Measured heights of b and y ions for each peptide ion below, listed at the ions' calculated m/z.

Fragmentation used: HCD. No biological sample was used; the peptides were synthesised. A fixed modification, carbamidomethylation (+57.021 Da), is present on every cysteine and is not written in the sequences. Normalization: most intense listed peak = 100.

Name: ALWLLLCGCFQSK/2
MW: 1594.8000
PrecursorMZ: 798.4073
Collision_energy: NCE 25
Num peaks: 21
147.113 6 y1
185.128 3 b2
234.145 16 y2
362.203 8 y3
371.208 53 b3
484.292 54 b4
509.272 11 y4
556.765 2 y9²⁺
597.376 45 b5
669.302 10 y5
706.347 31 y11²⁺
710.460 23 b6
726.324 48 y6
870.491 8 b7
886.355 90 y7
999.439 100 y8
1112.523 72 y9
1225.607 33 y10
1234.611 2 b10
1362.670 3 b11
1411.686 4 y11

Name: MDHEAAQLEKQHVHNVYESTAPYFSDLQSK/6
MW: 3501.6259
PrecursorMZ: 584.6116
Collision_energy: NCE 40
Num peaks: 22
147.113 92 y1
234.145 63 y2
247.075 11 b2
362.203 29 y3
384.134 56 b3
475.287 59 y4
513.176 40 b4
542.769 10 y9²⁺
552.263 20 b14³⁺
584.213 24 b5
590.278 93 b15³⁺
623.300 76 b16³⁺
655.250 27 b6
677.346 100 y6
677.655 18 b17³⁺
720.669 14 b18³⁺
759.362 18 b13²⁺
783.309 31 b7
824.415 50 y7
884.913 22 b15²⁺
934.447 19 b16²⁺
987.478 21 y8

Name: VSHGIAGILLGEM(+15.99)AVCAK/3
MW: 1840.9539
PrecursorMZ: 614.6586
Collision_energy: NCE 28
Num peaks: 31
147.113 8 y1
218.150 8 y2
324.167 1 b3
348.164 8 y6²⁺
368.211 6 b8²⁺
378.181 33 y3
381.188 2 b4
412.686 4 y7²⁺
424.753 11 b9²⁺
441.196 9 y8²⁺
477.249 18 y4
481.295 4 b10²⁺
494.272 8 b5
497.738 26 y9²⁺
548.286 23 y5
554.280 4 y10²⁺
565.309 9 b6
574.327 2 b12²⁺
622.331 19 b7
647.845 4 b13²⁺
683.363 2 b14²⁺
695.321 25 y6
735.415 81 b8
824.364 15 y7
848.499 93 b9
881.386 100 y8
961.583 12 b10
994.470 26 y9
1018.604 4 b11
1107.554 4 y10
1147.647 1 b12

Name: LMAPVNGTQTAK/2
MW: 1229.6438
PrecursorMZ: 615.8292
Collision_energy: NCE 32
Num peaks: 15
147.113 12 y1
218.150 5 y2
245.132 85 b2
316.169 16 b3
319.198 4 y3
447.256 5 y4
458.248 93 y9²⁺
493.767 35 y10²⁺
548.304 4 y5
605.325 23 y6
719.368 73 y7
818.437 33 y8
915.489 100 y9
986.527 56 y10
1117.567 8 y11

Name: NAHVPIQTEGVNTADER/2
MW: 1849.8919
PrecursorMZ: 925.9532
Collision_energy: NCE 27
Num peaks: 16
175.119 1 y1
304.162 14 y2
323.146 52 b3
422.215 92 b4
705.316 2 y6
715.350 5 y13²⁺
760.410 2 b7
764.884 6 y14²⁺
833.413 22 y15²⁺
861.406 4 y8
990.449 2 y9
1091.496 2 y10
1219.555 2 y11
1429.692 100 y13
1528.760 7 y14
1547.745 3 b15

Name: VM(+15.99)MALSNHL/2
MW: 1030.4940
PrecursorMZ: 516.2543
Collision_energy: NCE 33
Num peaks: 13
132.102 18 y1
247.111 68 b2
269.161 45 y2
378.152 15 b3
383.204 13 y3
449.189 8 b4
466.720 12 y8²⁺
470.236 35 y4
583.320 38 y5
654.357 51 y6
785.397 100 y7
900.407 3 b8
932.433 12 y8

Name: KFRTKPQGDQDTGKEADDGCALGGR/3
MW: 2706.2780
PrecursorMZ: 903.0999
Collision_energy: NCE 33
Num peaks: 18
289.162 24 y3
651.333 31 b11²⁺
661.414 64 b5
690.335 100 y7
703.820 40 y14²⁺
730.368 29 b13²⁺
794.416 62 b14²⁺
805.362 57 y8
825.363 25 y16²⁺
858.937 40 b15²⁺
894.455 25 b16²⁺
920.389 62 y9
951.969 25 b17²⁺
991.426 94 y10
1058.574 39 b9
1120.469 98 y11
1301.660 22 b11
1305.585 29 y13

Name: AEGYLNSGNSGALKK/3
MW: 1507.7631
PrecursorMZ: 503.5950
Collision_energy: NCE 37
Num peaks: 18
147.113 50 y1
201.087 100 b2
258.108 39 b3
275.208 38 y2
359.216 17 y7²⁺
388.292 21 y3
431.243 20 y9²⁺
459.329 16 y4
488.265 20 y10²⁺
516.350 19 y5
544.807 21 y11²⁺
603.382 36 y6
654.849 10 y13²⁺
717.425 28 y7
774.447 60 y8
861.479 93 y9
975.522 88 y10
1088.606 18 y11

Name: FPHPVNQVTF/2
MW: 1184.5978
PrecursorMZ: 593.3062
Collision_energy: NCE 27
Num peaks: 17
166.086 44 y1
245.128 2 b2
267.134 100 y2
346.679 3 b6²⁺
366.202 2 y3
382.187 12 b3
410.709 50 b7²⁺
460.243 15 b8²⁺
479.240 2 b4
494.261 1 y4
510.767 33 b9²⁺
578.309 7 b5
692.352 10 b6
804.425 3 y7
820.410 68 b7
919.478 99 b8
1020.526 25 b9

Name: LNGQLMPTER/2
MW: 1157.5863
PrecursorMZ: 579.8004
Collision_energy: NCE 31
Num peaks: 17
175.119 8 y1
228.134 20 b2
285.156 18 b3
304.162 2 y2
317.155 1 y5²⁺
405.209 3 y3
413.214 9 b4
437.726 2 y7²⁺
466.237 1 y8²⁺
502.262 100 y4
526.298 2 b5
633.302 73 y5
657.339 1 b6
746.387 65 y6
874.445 13 y7
931.467 63 y8
1045.510 12 y9

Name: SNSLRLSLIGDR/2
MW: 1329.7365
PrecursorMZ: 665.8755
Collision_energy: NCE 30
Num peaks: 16
175.119 100 y1
202.082 14 b2
289.114 12 b3
290.146 2 y2
347.167 12 y3
460.251 10 y4
558.299 11 b5
565.338 8 y10²⁺
573.336 4 y5
622.359 3 y11²⁺
660.367 31 y6
773.452 32 y7
871.500 21 b8
984.584 30 b9
1041.605 8 b10
1156.632 97 b11